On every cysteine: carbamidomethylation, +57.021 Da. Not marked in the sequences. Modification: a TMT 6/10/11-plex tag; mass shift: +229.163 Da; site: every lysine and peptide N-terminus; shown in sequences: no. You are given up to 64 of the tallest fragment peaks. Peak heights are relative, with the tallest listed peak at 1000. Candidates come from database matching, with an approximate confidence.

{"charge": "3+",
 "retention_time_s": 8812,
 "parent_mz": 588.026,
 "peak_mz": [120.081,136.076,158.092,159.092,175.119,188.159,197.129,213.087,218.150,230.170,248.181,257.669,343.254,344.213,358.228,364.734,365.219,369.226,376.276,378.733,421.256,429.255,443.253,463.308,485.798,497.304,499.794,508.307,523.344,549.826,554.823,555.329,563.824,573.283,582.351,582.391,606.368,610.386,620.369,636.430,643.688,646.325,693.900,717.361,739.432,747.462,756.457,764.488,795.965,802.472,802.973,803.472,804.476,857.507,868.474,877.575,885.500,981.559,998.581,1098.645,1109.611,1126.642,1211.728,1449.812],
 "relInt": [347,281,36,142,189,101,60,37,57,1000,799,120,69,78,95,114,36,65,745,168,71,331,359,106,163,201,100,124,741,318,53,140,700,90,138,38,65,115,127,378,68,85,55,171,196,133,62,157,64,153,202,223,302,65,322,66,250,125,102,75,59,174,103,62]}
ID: QRLEELQLFK
Estimated confidence: secure, 99%
Mods: only the fixed ones
Chemical formula: C75[13C]8H138N18[15N]2O21
Theoretical neutral mass: 1761.0554 Da
Protein: Pseudouridylate synthase 7 homolog (PUS7, Q96PZ0)
Position in protein: 177-186
Protein's organism: Homo sapiens
Measured neutral mass: 1761.056 Da
Matched peaks: imm F = 120.08 | whole tag = 230.17 | b2^2 = 257.67 | b1 = 358.23 | y1 = 376.28 | b4^2 = 378.73 | b5^2 = 443.25 | b2-17 = 497.30 | b6^2 = 499.79 | y2 = 523.34 | b7-18^2 = 554.82 | b7^2 = 563.82 | precursor-17^3 = 582.35 | b3-17 = 610.39 | b8^2 = 620.37 | y3 = 636.43 | b9^2 = 693.90 | b4-17 = 739.43 | y4-17 = 747.46 | b4 = 756.46 | y4 = 764.49 | a5 = 857.51 | b5-17 = 868.47 | y5 = 877.58 | b5 = 885.50 | b6-17 = 981.56 | b6 = 998.58 | a7 = 1098.65 | b7-17 = 1109.61 | b7 = 1126.64

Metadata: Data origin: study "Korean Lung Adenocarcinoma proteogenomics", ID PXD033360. The sample under study is from Homo sapiens. The protein sample was treated with trypsin for digestion. Tandem mass spectra were obtained on Q Exactive by means of HCD fragmentation.